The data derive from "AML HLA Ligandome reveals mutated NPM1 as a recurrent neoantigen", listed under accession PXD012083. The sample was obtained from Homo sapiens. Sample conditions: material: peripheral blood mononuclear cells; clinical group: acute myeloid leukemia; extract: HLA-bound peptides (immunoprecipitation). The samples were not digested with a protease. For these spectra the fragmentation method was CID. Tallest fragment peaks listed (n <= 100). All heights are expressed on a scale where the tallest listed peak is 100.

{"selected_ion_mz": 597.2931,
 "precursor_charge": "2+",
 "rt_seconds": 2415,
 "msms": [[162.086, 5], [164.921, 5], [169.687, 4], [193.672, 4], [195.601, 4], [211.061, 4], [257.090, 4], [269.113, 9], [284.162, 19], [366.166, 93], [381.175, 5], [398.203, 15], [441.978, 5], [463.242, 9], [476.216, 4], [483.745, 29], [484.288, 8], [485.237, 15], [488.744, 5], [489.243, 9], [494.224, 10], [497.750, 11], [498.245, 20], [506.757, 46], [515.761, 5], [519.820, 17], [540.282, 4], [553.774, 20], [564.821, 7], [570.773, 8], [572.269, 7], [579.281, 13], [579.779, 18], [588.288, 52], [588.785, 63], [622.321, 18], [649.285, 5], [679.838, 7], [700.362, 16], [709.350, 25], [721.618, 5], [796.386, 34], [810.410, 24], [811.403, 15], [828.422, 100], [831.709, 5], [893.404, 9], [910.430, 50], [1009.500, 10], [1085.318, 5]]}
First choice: SPVNSSKQPSY, 99%
Mods: none | Elemental formula: C51H80N14O19 | Calculated mass: 1192.5724 Da | Intensity explained: 79% | Bonds covered: 10 of 10 | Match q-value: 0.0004 | Source protein: ATP synthase F(0) complex subunit C1, mitochondrial (ATP5MC1, P05496) | Location: 32-42 | Taxon: Homo sapiens | Neutral mass: 1192.572 Da | Order not fixed by the main ion series: none
Fragment ions: 269.113 -> y2 | 284.162 -> b3 | 366.166 -> y3 | 381.175 -> b4-NH3 | 398.203 -> b4 | 463.242 -> b9++ | 476.216 -> y4-H2O | 485.237 -> b5 | 494.224 -> y4 | 497.750 -> b10-H2O++ | 498.245 -> b10-NH3++ | 506.757 -> b10++ | 553.774 -> y10++ | 572.269 -> b6 | 588.288 -> parent-H2O++ | 588.785 -> parent-NH3++ | 622.321 -> y5 | 700.362 -> b7 | 709.350 -> y6 | 796.386 -> y7 | 810.410 -> b8-H2O | 811.403 -> b8-NH3 | 828.422 -> b8 | 893.404 -> y8-NH3 | 910.430 -> y8 | 1009.500 -> y9